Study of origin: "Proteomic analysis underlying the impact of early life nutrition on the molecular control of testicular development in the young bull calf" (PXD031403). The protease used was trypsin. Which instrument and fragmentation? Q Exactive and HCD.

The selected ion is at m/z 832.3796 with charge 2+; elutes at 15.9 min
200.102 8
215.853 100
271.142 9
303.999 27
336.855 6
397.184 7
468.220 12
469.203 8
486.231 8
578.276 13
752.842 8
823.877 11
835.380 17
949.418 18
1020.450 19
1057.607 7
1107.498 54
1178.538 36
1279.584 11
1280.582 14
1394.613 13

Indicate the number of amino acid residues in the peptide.
Number of residues: 19.

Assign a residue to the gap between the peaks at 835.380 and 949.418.
A gap of 114.038 fits asparagine (N), residue mass 114.043.

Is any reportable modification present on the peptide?
No reportable modification.

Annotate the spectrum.
578.276: y6
835.380: y9
949.418: y10
1020.450: y11
1107.498: y12
1178.538: y13
1279.584: y14
200.102: b3
271.142: b4
486.231: b6
752.842: y17-NH3++
468.220: b6-H2O
469.203: b6-NH3
823.877: p-NH3++
1280.582: y14 13C

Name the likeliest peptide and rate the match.
  AAGANTASANGEAGGESTK | 0.99

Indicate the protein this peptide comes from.
DnaJ homolog subfamily B member 12 (DNAJB12, Q58DR2), residues 74 to 92.

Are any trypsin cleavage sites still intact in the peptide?
There are none.

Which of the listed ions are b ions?
b3, b4 and b6.

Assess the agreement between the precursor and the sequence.
The mass error is +0.1 ppm, as the calculated m/z is 832.3795.